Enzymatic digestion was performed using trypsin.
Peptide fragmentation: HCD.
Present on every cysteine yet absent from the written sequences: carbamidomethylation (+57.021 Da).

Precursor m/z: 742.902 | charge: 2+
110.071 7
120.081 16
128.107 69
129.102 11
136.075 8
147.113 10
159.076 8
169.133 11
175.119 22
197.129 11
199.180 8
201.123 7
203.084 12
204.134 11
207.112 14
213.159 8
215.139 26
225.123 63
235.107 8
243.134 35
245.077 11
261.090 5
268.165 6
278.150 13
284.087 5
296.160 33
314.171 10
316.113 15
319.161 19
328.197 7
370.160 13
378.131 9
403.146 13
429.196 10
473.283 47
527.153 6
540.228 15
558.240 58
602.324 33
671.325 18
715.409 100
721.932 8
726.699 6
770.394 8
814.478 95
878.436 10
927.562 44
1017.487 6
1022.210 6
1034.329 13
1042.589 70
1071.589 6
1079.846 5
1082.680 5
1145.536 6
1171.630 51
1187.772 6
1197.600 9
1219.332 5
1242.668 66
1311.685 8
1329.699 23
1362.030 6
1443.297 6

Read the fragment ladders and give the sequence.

The precursor ion (m/z 742.902, charge 2+) has a neutral mass of 1483.789 Da.

Reading the y ions from the C-terminus, with water plus a proton (19.018) as the start:
y1 175.119: +156.101 = R
y(n) 473.283: +298.164 = an unread stretch
y(n) 602.324: +129.041 = E
y(n) 715.409: +113.085 = L/I
y(n) 814.478: +99.069 = V
y(n) 927.562: +113.084 = L/I
y(n) 1042.589: +115.027 = D
y(n) 1171.630: +129.041 = E
y(n) 1242.668: +71.038 = A
y(n) 1329.699: +87.031 = S
Delta mass, final y ion to intact peptide (MH+): 155.10 = L/I with the terminal +42.01

Beginning at a proton (1.007), read the b ions from the N-terminus:
b2 243.134: +242.127 = a gap that fits E + L/I, or K + N (order open)
b3 314.171: +71.037 = A
b5 558.240: +244.069 = a gap that fits D + E, or M(+15.99) + P (order open)
b6 671.325: +113.085 = L/I
b7 770.394: +99.069 = V
b(n) 1197.600: +427.206 = an unread stretch
Delta (MH+ - H2O - last b): 269.19 = a gap that fits L/I + R (order open)

Across the two ladders, b 1197.600 to the complement of y 473.283: 185.08 = a gap that fits A + N, or G + Q (order open)
Across the two ladders, b 1197.600 to the complement of y 175.119: 113.09 = L/I

These steps get as far as [Acetyl]-LSAEDLVLE{185.08}LR, leaving the gaps open. Read L as L or I.

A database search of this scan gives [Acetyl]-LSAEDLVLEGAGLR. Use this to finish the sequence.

The gap of 185.08 is GAG, calculated 185.080.
Peptide mass: 1483.788 Da (calculated).

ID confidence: confident, 99%
Labelled peaks: {"a1": 128.11, "int SA": 159.08, "y1": 175.12, "int LV": 213.16, "a2": 215.14, "b2-H2O": 225.12, "b2": 243.13, "int ED": 245.08, "b3-H2O": 296.16, "b3": 314.17, "int AED": 316.11, "y3-NH3": 328.20, "int SAED": 403.15, "int AEDL": 429.20, "y5": 473.28, "b5-H2O": 540.23, "b5": 558.24, "y6": 602.32, "b6": 671.33, "y7": 715.41, "b7": 770.39, "y8": 814.48, "y9": 927.56, "y10": 1042.59, "y11": 1171.63, "b12": 1197.60, "y12": 1242.67, "y13-H2O": 1311.69, "y13": 1329.70}